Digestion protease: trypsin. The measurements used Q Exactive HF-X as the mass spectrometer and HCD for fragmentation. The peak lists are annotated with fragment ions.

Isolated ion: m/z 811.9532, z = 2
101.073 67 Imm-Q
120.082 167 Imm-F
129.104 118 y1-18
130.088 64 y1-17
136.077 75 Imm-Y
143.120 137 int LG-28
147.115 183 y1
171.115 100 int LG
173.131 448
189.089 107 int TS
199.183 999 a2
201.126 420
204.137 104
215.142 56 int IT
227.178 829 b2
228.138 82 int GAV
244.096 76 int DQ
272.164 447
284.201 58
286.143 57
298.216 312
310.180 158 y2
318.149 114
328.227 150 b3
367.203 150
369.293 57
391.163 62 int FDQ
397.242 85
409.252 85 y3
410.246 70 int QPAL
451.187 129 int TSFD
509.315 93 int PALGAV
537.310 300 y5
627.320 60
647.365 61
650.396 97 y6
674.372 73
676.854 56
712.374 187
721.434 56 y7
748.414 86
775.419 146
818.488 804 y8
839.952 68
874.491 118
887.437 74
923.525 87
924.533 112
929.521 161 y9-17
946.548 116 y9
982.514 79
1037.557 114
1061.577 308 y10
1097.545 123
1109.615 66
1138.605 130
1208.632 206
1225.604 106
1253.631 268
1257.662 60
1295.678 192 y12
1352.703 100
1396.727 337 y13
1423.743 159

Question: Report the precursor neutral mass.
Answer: 1621.892 Da, where the mass equals 2 times (m/z − 1.00728).

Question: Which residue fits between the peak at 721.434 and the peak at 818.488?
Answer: The gap equals 97.054 and corresponds to proline (P), which has a residue mass of 97.053.

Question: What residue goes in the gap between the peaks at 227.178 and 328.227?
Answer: For a gap of 101.049, the match is threonine (T), with residue mass 101.048.

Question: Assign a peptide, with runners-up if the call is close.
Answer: LITSFDQPALGAVYK
ID confidence: 0.99
Probably mixed in: LLAVQDYATGMQALK, 2+, precursor 811.44. Ions: b3 298.216, y6 647.365, y7 748.414, y9 982.514, y10 1097.545, y11 1225.604